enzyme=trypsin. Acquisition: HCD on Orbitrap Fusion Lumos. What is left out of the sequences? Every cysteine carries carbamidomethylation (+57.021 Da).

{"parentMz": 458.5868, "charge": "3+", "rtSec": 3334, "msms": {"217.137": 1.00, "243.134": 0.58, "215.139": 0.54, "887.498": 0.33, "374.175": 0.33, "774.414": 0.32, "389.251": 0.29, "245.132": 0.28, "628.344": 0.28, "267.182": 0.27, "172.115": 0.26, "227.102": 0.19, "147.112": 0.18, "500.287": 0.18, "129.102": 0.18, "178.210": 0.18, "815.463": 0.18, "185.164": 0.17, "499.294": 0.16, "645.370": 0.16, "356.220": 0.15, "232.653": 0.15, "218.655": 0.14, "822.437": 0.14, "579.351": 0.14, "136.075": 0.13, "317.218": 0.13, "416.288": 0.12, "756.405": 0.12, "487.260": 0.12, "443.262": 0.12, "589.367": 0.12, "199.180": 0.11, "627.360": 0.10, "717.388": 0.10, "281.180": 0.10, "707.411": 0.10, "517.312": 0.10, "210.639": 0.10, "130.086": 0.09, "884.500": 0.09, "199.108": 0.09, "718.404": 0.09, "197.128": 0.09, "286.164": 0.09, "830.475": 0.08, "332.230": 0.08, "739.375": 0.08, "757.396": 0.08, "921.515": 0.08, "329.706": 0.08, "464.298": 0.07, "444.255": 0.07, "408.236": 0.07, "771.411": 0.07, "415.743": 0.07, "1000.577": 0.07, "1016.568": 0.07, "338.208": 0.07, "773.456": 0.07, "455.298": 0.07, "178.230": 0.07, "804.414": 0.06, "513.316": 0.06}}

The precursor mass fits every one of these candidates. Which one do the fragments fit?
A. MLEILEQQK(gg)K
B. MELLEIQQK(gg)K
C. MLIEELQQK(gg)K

Option: A; peptide: MLEILEQQK(gg)K. Matched b and y ions by option: 11 for A, 9 for B and 8 for C.

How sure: 0.99
What each peak is: 147.112 -> y1, 389.251 -> y2, 517.312 -> y3, 645.370 -> y4, 774.414 -> y5, 887.498 -> y6, 444.255 -> y6++, 1000.577 -> y7, 245.132 -> b2, 374.175 -> b3, 487.260 -> b4, 129.102 -> y1-H2O, 130.086 -> y1-NH3, 500.287 -> y3-NH3, 627.360 -> y4-H2O, 628.344 -> y4-NH3, 756.405 -> y5-H2O, 757.396 -> y5-NH3, 217.137 -> a2, 338.208 -> internal LEI-H2O, 356.220 -> internal LEI